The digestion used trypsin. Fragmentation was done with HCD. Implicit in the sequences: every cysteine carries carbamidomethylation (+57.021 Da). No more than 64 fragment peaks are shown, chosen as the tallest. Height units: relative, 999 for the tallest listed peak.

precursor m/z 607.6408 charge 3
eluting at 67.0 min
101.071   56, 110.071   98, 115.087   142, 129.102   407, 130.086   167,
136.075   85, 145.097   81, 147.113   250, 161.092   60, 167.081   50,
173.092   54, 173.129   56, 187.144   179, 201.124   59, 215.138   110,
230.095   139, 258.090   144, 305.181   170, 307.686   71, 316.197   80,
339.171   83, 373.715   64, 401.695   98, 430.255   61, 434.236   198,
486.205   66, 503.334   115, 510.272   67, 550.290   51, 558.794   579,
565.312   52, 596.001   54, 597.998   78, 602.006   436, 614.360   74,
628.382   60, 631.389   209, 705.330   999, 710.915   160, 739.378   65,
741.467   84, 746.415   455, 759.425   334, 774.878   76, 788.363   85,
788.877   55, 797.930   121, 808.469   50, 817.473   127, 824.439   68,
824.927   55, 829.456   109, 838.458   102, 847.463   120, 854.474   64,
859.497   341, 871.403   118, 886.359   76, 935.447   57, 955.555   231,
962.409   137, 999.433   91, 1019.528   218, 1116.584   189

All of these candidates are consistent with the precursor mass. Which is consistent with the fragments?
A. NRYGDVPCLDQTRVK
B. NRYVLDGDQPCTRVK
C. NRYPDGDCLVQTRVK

Chosen: A (NRYGDVPCLDQTRVK).

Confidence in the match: high
Interpreted peaks:
b6	705.330
y9^2	558.794
y6	746.415
y1-H2O	129.102
y7	859.497
y1	147.113
y8	1019.528
y5	631.389
y9	1116.584
y1-NH3	130.086
int PC	258.090
int PC-CO	230.095
b8	962.409
y4	503.334
b7^2	401.695
Y immonium	136.075
b13^2	788.363
y5^2	316.197
y5-NH3	614.360
y5-NH3^2	307.686
y8^2	510.272
int PCLD	486.205
y6^2	373.715
y7^2	430.255
Q immonium	101.071